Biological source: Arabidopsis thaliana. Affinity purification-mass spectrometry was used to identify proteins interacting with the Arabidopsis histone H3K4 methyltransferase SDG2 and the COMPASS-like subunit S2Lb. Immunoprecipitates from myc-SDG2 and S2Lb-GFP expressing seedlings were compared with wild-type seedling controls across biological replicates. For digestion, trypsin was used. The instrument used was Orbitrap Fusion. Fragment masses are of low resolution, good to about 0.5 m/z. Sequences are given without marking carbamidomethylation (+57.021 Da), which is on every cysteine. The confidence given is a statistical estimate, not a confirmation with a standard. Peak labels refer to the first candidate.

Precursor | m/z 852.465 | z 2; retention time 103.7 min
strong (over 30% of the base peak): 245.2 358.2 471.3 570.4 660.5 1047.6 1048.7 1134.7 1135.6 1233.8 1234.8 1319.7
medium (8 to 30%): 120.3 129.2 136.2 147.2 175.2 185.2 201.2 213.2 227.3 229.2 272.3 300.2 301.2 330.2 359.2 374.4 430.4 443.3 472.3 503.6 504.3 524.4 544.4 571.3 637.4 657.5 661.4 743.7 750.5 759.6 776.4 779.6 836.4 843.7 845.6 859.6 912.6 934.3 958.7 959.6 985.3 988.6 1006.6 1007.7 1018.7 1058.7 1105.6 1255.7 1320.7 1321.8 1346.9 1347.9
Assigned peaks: 120.3 F immonium; 129.2 y1-H2O; 147.2 y1; 201.2 y2-NH3; 245.2 b2; 330.2 a3; 358.2 b3; 359.2 b3 isotope; 443.3 a4; 471.3 b4; 472.3 b4 isotope; 524.4 y10++; 570.4 b5; 571.3 b5 isotope; 637.4 y6; 657.5 b6; 750.5 y7; 843.7 p-H2O++; 1047.6 y10; 1048.7 y10 isotope; 1134.7 y11; 1135.6 y11 isotope; 1233.8 y12; 1234.8 y12 isotope; 1346.9 y13; 1347.9 y13 isotope
Interpretation: (+42.01)-SDIIVSPSILSANFAK (probable, 90%)
Modifications: acetylation on the N-terminus
Matched intensity: 57%
Cleavages seen: 8 of 15
Order not shown by the fragments: S1-D2, P7-I9, S11-A15